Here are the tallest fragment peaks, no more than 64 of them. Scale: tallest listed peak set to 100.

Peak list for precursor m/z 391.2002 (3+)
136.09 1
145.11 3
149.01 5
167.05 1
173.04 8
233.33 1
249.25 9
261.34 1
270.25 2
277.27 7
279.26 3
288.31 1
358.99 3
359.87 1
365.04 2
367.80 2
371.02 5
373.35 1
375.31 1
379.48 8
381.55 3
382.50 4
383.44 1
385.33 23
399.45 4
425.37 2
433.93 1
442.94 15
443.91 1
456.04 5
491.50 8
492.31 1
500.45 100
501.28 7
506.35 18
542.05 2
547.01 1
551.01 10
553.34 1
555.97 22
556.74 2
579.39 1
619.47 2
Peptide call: ATDSPFQHIR
Reliability: 99%
Other candidates: none
PTMs: none | Chemical formula: C51H78N16O16 | Mass error: +0.5 ppm | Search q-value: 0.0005 | Residues whose order the peaks leave open: D3-S4, P5-F6, Q7-R10
Labelled peaks:
173.04	b2
277.27	y4(2+)
385.33	parent-H2O(3+)
399.45	y6(2+)
442.94	y7(2+) or b8(2+)
500.45	y8(2+)
551.01	y9(2+)

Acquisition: The study covers Bathymodiolus thermophilus and Bathymodiolus azoricus. The sample: material: gill tissue. Digestion was done with trypsin. MS2 resolution: low (0.5 m/z tolerance).